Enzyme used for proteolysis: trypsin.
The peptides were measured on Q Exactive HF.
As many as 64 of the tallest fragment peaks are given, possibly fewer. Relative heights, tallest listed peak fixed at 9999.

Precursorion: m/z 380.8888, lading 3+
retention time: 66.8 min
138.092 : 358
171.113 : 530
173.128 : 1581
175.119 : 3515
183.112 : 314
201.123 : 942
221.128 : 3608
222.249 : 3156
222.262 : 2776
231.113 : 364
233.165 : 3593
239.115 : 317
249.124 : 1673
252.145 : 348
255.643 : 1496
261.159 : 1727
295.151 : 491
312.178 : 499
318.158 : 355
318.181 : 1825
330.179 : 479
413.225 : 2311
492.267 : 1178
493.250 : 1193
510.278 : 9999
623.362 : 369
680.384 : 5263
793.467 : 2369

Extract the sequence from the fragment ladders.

The uncharged mass of the precursor at m/z 380.8888 (3+) is 1139.645 Da.

y ions, from the C-terminus, starting at water plus a proton (19.018):
y1 175.119: +156.101 = R
y2 312.178: +137.059 = H
y3 413.225: +101.047 = T
y4 510.278: +97.053 = P
y5 623.362: +113.084 = L/I
y6 680.384: +57.022 = G
y7 793.467: +113.083 = L/I
Delta (MH+ - last y): 347.18 = a gap that this step does not resolve

So far the sequence reads <gap 347.18>LGLPTHR, with masses in place of the unread parts. L is written for L/I.

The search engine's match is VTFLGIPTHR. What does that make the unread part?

VTF weighs 347.185, for the gap of 347.18.
Peptide mass: 1139.645 Da (calculated).

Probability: 99%
Marked peaks: y1 175.119, y2 312.178, y3 413.225, y4 510.278, y4++ 255.643, y5 623.362, y6 680.384, y7 793.467, b2 201.123, y2-NH3 295.151, y4-H2O 492.267, y4-NH3 493.250, b2-H2O 183.112, b3-H2O 330.179, a2 173.128, internal LG 171.113, internal TF-CO 221.128, internal TF-H2O 231.113, internal FL-CO 233.165, internal TH 239.115, internal TF 249.124, internal FL 261.159, internal FLG 318.181